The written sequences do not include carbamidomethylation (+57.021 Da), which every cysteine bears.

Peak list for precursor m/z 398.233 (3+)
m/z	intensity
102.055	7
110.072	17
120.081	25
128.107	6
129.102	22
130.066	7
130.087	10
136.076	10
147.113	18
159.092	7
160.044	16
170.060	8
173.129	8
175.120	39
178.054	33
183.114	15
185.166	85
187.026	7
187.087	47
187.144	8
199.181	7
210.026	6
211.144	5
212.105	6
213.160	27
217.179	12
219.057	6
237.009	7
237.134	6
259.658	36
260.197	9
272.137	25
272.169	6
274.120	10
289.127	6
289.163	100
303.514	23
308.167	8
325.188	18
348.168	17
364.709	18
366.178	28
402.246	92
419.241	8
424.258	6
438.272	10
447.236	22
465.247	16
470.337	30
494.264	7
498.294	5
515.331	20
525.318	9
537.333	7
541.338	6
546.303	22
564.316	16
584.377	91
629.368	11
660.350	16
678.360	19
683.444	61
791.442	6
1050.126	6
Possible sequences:
1) EVHVVNLLNR (almost certain, 99%)
Chemical formula: C52H89N17O15
Monoisotopic mass: 1191.6724 Da
Intensity explained: 37%
Bonds covered: 7 of 9
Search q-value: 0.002
Protein match: 6-phospho-beta-glucosidase (KB449_27195, A0ABT6TQU3)
Neutral mass: 1191.677 Da
Order not fixed by the main ion series: E1-H3
Annotated peaks: a1 at 102.055 | imm H at 110.072 | y1 at 175.120 | y2-NH3 at 272.137 | y2 at 289.163 | b3-H2O at 348.168 | b3 at 366.178 | y3 at 402.246 | b4-H2O at 447.236 | b4 at 465.247 | y4 at 515.331 | b5-H2O at 546.303 | b5 at 564.316 | y5 at 629.368 | b6-H2O at 660.350 | b6 at 678.360 | b7 at 791.442
Probably mixed in: IVNPLIK/2 at m/z 398.77, with y1 at 147.113 | b2 at 213.160 | y2 at 260.197 | b4 at 424.258 | y4 at 470.337 | y5 at 584.377 | y6 at 683.444

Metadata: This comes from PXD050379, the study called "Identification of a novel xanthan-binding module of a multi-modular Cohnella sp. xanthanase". Biological source: Cohnella sp. Protein digestion was performed with trypsin. The fragmentation method was HCD, and the measurements were made on Q Exactive HF.